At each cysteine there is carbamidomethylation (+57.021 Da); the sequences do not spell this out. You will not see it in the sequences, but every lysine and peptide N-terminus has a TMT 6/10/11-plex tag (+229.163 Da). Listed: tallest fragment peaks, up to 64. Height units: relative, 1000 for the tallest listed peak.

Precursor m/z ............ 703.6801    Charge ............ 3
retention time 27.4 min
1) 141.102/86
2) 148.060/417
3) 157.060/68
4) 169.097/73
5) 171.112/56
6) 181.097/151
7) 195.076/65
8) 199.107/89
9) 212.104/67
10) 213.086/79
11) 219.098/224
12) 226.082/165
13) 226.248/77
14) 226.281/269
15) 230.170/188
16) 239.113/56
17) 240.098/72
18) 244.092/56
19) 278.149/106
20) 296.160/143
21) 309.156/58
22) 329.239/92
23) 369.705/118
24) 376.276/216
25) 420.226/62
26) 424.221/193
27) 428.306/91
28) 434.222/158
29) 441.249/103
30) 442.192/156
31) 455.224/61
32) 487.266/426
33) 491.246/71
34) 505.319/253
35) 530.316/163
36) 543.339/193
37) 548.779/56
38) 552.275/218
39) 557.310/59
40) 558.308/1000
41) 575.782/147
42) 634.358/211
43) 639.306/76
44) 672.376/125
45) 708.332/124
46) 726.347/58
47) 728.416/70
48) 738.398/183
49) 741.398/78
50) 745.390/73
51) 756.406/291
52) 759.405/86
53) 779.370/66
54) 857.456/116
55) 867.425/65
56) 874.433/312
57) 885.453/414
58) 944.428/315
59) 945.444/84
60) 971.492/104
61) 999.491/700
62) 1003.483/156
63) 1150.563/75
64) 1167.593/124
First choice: VVDESDETENQEEK
Match probability: 0.99
Lower-ranked matches: none found
Formula: C81[13C]8H143N19[15N]2O37; Calculated mass: 2108.0163 Da; Error: +1.0 ppm; Explained intensity: 20%; Bonds covered: 10 of 13; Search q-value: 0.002; Organism: Homo sapiens
Labelled peaks: y1 376.276, y2 505.319, y3 634.358, b1 329.239, b2 428.306, b3 543.339, b4 672.376, b5 759.405, b6 874.433, b7 1003.483, y4-NH3 745.390, b5-H2O 741.398, tag ion 230.170

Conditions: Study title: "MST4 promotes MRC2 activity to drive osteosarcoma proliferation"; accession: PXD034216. Species of origin: Homo sapiens. Conditions of this sample: strain: SaOS-2; material: osteosarcoma cells; tmt mix: MST4 overexpression and empty vector control, three replicates each. The peptides result from digestion with trypsin. Instrument used: Orbitrap Fusion. Fragmentation used: HCD.